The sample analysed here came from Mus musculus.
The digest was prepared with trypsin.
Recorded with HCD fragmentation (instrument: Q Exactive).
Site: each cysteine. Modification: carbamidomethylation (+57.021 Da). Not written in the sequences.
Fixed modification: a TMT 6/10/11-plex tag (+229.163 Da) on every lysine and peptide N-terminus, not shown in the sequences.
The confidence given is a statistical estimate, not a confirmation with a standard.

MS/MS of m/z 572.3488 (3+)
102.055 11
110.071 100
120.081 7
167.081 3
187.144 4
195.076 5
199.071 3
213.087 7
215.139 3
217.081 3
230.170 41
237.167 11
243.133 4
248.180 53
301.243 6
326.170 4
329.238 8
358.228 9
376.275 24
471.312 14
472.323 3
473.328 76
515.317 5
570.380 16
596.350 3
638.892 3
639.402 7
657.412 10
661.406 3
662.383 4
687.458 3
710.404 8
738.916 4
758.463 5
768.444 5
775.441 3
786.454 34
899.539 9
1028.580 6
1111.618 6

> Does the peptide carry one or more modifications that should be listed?
No.

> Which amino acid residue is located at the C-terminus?
Lysine (K)

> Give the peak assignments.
{"102.06": "immonium E", "187.14": "internal TL-CO", "199.07": "internal SE-H2O", "215.14": "internal TL", "217.08": "internal SE", "230.17": "whole tag", "237.17": "y2²⁺", "243.13": "internal EL", "358.23": "b1", "376.28": "y1", "471.31": "b2", "473.33": "y2", "570.38": "b3", "639.40": "b4-H2O", "657.41": "b4", "687.46": "y4", "758.46": "a5", "768.44": "b5-H2O", "786.45": "b5", "899.54": "b6", "1028.58": "b7", "1111.62": "b8-H2O"}

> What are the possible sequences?
QLVSELETLPK
Estimated confidence: confident, 99%

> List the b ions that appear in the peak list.
b1, b2, b3, b4, b5, b6 and b7.